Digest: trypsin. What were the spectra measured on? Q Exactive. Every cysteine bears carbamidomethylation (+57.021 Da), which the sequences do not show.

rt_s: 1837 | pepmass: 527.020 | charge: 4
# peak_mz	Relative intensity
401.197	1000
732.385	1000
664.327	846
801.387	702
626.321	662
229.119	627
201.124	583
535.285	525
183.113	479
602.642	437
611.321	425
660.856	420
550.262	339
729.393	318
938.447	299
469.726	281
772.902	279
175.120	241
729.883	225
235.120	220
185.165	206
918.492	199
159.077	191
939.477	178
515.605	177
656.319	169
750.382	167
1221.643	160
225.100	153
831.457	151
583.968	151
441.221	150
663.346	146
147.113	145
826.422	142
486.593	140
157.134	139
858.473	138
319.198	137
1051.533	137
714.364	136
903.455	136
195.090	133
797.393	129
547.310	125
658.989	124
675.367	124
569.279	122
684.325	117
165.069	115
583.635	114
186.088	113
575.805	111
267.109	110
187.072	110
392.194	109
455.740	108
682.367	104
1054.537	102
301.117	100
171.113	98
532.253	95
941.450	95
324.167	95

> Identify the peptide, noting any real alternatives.
LDAGGFSHVAVIHHETTTGR [firm, 99%]

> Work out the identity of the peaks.
int. TG 159.077 | int. VA 171.113 | y1 175.120 | int. AGG 186.088 | int. DA 187.072 | a2 201.124 | int. SH 225.100 | b2 229.119 | int. HE 267.109 | int. DAGG 301.117 | int. SHV 324.167 | y7-H2O^2 392.194 | y7^2 401.197 | y8^2 469.726 | y13^3 486.593 | y14^3 515.605 | y5 535.285 | y10^2 575.805 | y16^3 583.635 | y16^3 13C 583.968 | y17^3 602.642 | y11^2 611.321 | y18^3 626.321 | y12^2 660.856 | y6 664.327 | y13^2 729.393 | y14^2 772.902 | y7 801.387 | y17^2 903.455 | y8 938.447 | y9 1051.533 | b11 1054.537 | y11 1221.643
Looks chimeric with: HPSEVLSVGQEVTAK (3+), giving y1 147.113 | b2 235.120 | y3 319.198 | y5 547.310 | b5 550.262 | b6 663.346 | y6 675.367 | b7 750.382 | y8 831.457 | y9 918.492